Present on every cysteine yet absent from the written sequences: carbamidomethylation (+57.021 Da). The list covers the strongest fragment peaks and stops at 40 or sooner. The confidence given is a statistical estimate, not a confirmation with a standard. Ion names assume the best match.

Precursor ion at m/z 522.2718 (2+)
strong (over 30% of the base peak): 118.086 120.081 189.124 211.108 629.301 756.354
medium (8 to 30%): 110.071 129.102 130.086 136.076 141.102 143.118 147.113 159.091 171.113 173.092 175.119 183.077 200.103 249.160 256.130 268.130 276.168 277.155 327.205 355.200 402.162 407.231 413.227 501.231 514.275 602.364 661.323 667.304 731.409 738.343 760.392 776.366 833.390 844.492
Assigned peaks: y1 at 118.086; a2 at 129.102; y2-H2O at 171.113; y2 at 189.124; internal PSA at 256.130; internal PSAV at 355.200; internal GSQE at 402.162; b5 at 501.231; b7-H2O at 667.304; b8-H2O at 738.343; b8 at 756.354
ID: VGSQEPSAVAV
Est. probability: 90%
Modifications: none
Chemical formula: C44H74N12O17
Intensity explained: 33%
Backbone bonds with an ion: 4 of 10
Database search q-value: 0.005
Protein: SHSP domain-containing protein (101736652, A0A8R1WFA8)
Residues: 200-210
Species: Bombyx mori
Observed mass: 1042.529 Da
Stretches of unproven order: V1-E5, P6-A8

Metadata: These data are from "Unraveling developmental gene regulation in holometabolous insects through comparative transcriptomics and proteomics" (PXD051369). The sample analysed here came from Bombyx mori. Experimental condition: material: whole animal; time: egg, freshly laid (white); stage: egg. The protease here was trypsin. The fragmentation method was HCD, and the measurements were made on Orbitrap Exploris 480.